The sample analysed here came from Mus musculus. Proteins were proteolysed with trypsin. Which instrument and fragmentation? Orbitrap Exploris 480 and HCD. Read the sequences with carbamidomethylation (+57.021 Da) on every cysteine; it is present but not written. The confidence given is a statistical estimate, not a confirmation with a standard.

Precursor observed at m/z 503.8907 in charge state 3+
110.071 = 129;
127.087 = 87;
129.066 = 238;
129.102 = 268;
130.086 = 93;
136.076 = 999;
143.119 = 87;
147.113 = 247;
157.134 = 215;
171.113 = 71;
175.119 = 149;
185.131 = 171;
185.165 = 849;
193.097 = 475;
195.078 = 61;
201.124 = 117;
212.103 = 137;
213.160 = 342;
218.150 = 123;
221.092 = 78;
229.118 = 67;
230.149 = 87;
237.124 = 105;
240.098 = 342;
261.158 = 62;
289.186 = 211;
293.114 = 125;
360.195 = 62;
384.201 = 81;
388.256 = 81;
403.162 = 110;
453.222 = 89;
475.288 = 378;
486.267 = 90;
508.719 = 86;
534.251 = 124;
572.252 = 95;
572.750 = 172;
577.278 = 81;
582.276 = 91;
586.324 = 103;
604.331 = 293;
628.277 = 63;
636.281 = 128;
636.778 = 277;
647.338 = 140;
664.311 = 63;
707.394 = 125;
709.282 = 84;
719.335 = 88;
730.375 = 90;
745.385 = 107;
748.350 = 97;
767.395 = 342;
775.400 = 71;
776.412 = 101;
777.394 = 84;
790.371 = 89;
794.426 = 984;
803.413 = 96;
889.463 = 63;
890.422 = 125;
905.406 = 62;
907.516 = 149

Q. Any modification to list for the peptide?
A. No, nothing to report.

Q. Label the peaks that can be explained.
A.
175.119,y1 +R
453.222,y3 +FM
582.276,y4 +E
719.335,y5 +H
790.371,y6 +A
905.406,y7 +D
221.092,b2 +GY
508.719,y8-NH3++
572.252,y9-H2O++
572.750,y9-NH3++
636.281,y10-H2O++
636.778,y10-NH3++
193.097,a2
110.071,immonium H
136.076,immonium Y

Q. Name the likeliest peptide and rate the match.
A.
1. GYQQQDAHEFMR (confidence 99%)

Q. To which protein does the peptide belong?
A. Ubiquitin carboxyl-terminal hydrolase 3 (Usp3, Q91W36), residues 255 to 266.